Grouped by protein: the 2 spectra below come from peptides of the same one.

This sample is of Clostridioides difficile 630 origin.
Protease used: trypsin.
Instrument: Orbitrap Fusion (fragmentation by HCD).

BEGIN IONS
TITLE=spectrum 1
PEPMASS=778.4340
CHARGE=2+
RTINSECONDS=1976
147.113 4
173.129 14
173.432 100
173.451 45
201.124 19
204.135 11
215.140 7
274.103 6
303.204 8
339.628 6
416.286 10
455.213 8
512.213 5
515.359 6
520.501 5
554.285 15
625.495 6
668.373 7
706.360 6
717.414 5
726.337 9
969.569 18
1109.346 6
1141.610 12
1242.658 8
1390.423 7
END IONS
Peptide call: ISLTGDPVEEVIVGK
Certainty: 0.99
Identified fragments: {"y1": 147.113, "a2": 173.129, "b2": 201.124, "y2": 204.135, "internal TGD": 274.103, "y3": 303.204, "y4": 416.286, "internal PVEE": 455.213, "y5": 515.359, "internal PVEEV": 554.285, "y9": 969.569, "y11": 1141.610, "y12": 1242.658}

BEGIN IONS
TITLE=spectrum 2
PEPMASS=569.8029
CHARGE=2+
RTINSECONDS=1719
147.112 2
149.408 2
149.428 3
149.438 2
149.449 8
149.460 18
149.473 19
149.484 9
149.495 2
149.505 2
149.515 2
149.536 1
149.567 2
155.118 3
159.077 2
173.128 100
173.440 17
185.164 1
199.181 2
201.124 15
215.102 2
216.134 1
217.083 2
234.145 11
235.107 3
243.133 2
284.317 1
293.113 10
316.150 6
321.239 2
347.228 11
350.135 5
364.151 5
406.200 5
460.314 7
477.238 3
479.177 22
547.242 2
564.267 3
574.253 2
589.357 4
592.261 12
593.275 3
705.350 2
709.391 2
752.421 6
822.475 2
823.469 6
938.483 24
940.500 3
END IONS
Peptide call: TVDAYELISK
Certainty: 0.99
Identified fragments: {"y1": 147.112, "a2": 173.128, "b2": 201.124, "internal VD": 215.102, "y2-H2O": 216.134, "y2": 234.145, "internal AY": 235.107, "internal EL": 243.133, "internal YE": 293.113, "b3": 316.150, "y3": 347.228, "internal DAY": 350.135, "internal AYE": 364.151, "internal YEL": 406.200, "y4": 460.314, "internal AYEL": 477.238, "internal DAYE": 479.177, "y5": 589.357, "y6": 752.421, "y7": 823.469, "y8": 938.483}

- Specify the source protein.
  4-hydroxy-3-methylbut-2-en-1-yl diphosphate synthase (flavodoxin) (ispG, Q185R7).

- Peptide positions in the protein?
  TVDAYELISK (184-193), ISLTGDPVEEVIVGK (234-248).

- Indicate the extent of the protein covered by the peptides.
  They cover 7% of the protein, 25 of its 351 residues.